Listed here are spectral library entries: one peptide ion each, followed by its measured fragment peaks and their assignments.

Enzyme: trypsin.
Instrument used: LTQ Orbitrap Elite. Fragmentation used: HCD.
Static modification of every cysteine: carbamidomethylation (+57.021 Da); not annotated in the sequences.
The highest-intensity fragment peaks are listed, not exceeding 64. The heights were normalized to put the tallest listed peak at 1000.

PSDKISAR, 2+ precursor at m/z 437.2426
120.081 ... 410
129.103 ... 236
140.144 ... 62
149.574 ... 32
157.097 ... 232 "a2"
160.042 ... 37
175.119 ... 168 "y1"
185.092 ... 157 "b2"
191.118 ... 147
210.023 ... 53
216.015 ... 79
218.097 ... 41
219.112 ... 42
226.038 ... 33
226.118 ... 65
230.907 ... 39
240.098 ... 65
244.131 ... 63 "int(DK)"
246.157 ... 51 "y2"
248.917 ... 107
252.046 ... 33
259.867 ... 37
266.929 ... 119
279.135 ... 152
279.170 ... 31
279.912 ... 45
282.108 ... 53 "b3-H2O"
287.687 ... 111 "y5^2"
300.119 ... 127 "b3"
322.185 ... 54
331.160 ... 47 "int(SDK)"
333.189 ... 384 "y3"
336.039 ... 89
342.905 ... 118
345.201 ... 83 "y6^2"
346.185 ... 45
353.850 ... 35
355.208 ... 51
360.914 ... 412
374.178 ... 97
378.927 ... 159
379.713 ... 81 "y7-H2O^2"
388.716 ... 355 "y7^2"
392.190 ... 63
393.712 ... 78
402.176 ... 63
409.710 ... 37
420.183 ... 166
428.227 ... 109
428.741 ... 68
446.272 ... 473 "y4"
510.354 ... 34
541.297 ... 71 "b5"
574.369 ... 468 "y5"
634.363 ... 41
654.361 ... 170
668.355 ... 40
689.395 ... 555 "y6"
725.394 ... 98
758.420 ... 107 "y7-H2O"
759.412 ... 79
776.427 ... 1000 "y7"
786.410 ... 113
Conf.: 99%

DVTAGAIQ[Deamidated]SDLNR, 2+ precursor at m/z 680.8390
120.081 ... 289
129.066 ... 140
129.102 ... 691
130.086 ... 208
136.076 ... 656
145.097 ... 127
147.113 ... 312
173.092 ... 199
175.119 ... 320 "y1"
187.108 ... 605 "a2"
197.128 ... 305
201.124 ... 116
204.134 ... 316
207.112 ... 353
215.102 ... 329 "b2"
215.139 ... 535
225.124 ... 170
230.115 ... 111 "int(TAG)"
235.109 ... 459
243.135 ... 191
244.164 ... 132
256.166 ... 142
298.140 ... 266 "b3-H2O"
301.152 ... 112 "int(TAGA)"
315.166 ... 157
316.152 ... 187 "b3"
348.192 ... 121
354.167 ... 131
369.177 ... 131 "b4-H2O"
402.247 ... 192 "y3"
407.724 ... 121
442.169 ... 137
515.247 ... 111 "b6"
553.263 ... 364
564.804 ... 198
590.728 ... 127
596.267 ... 228
597.281 ... 147
604.309 ... 311 "y5"
622.238 ... 228
628.256 ... 137
637.274 ... 184
641.229 ... 120
648.257 ... 190
649.742 ... 125
650.236 ... 300
693.276 ... 143
715.334 ... 196 "y6-H2O"
721.278 ... 212
733.350 ... 698 "y6"
778.306 ... 170
800.454 ... 136
845.468 ... 138
846.432 ... 688 "y7"
857.473 ... 254
917.468 ... 246 "y8"
918.489 ... 137
974.491 ... 1000 "y9"
976.486 ... 168
1006.527 ... 135
1021.427 ... 126
1039.454 ... 178
1045.527 ... 387 "y10"
1146.575 ... 306 "y11"
Conf.: 99%

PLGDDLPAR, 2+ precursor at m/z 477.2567
120.082 ... 23
129.102 ... 48
131.070 ... 27
133.086 ... 1000
140.144 ... 44
175.119 ... 80 "y1"
176.020 ... 47
177.113 ... 323
179.037 ... 23
183.150 ... 403 "a2"
190.880 ... 22
211.146 ... 106 "b2"
221.086 ... 29
221.139 ... 66
222.086 ... 27
226.046 ... 25
239.093 ... 25
240.098 ... 34
265.164 ... 36
283.176 ... 28
291.290 ... 23
295.105 ... 38
296.106 ... 57
300.063 ... 32
324.021 ... 25
326.184 ... 63 "y3-NH3"
342.907 ... 39
343.209 ... 63 "y3"
360.917 ... 165
364.884 ... 31
370.123 ... 56
378.926 ... 61
416.258 ... 60
454.902 ... 29
456.293 ... 229 "y4"
459.281 ... 69
460.284 ... 349
472.910 ... 42
498.224 ... 31 "b5"
571.321 ... 96 "y5"
572.316 ... 26
686.353 ... 54 "y6"
743.369 ... 595 "y7"
822.018 ... 33
856.451 ... 317 "y8"
Conf.: 99%